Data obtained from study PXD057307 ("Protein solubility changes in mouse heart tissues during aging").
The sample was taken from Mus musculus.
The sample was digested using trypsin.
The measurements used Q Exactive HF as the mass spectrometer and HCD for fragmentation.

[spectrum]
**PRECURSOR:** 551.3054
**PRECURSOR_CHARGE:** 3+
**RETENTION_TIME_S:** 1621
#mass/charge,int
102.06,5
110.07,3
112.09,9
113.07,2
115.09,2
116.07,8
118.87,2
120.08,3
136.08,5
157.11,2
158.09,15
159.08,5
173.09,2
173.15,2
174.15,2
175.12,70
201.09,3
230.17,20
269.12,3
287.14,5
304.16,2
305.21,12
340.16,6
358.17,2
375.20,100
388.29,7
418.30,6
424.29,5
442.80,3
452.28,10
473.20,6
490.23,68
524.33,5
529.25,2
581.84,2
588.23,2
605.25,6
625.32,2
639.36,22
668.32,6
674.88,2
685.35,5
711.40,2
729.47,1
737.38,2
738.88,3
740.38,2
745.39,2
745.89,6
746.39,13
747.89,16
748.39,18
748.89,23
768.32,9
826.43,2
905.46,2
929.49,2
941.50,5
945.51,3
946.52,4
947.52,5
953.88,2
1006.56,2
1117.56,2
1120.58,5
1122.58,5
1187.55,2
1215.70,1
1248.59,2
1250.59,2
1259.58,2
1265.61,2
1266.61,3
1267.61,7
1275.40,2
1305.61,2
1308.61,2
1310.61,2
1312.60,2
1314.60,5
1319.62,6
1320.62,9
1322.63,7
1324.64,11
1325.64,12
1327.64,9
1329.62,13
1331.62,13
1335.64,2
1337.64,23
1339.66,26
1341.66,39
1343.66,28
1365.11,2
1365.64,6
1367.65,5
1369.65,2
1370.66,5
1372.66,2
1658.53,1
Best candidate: (tmtpro)-FK(tmtpro)YDDAER (99%)
Molecular formula: C62[13C]14H116N14[15N]4O22
Calculated monoisotopic mass: 1650.8863 Da
Precursor mass error: +4.9 ppm
Explained intensity: 45%
Cleavages seen: 7 of 7
Protein's organism: Mus musculus
Ion assignments:
375.20: y3
175.12: y1
490.23: y4
639.36: b5²⁺
158.09: y1-NH3
305.21: whole tag
452.28: b1
112.09: imm R-NH3
768.32: y6
605.25: y5
473.20: y4-NH3
524.33: b3²⁺
424.29: a1
136.08: imm Y
102.06: imm E
287.14: y2-NH3
201.09: int(AE)
120.08: imm F
442.80: b2²⁺
304.16: y2
674.88: b6²⁺
358.17: y3-NH3
826.43: int(K(tmtpro)YDD)
588.23: y5-NH3
581.84: b4²⁺
711.40: int(K(tmtpro)YD)
173.09: int(AE-CO)
157.11: y1-H2O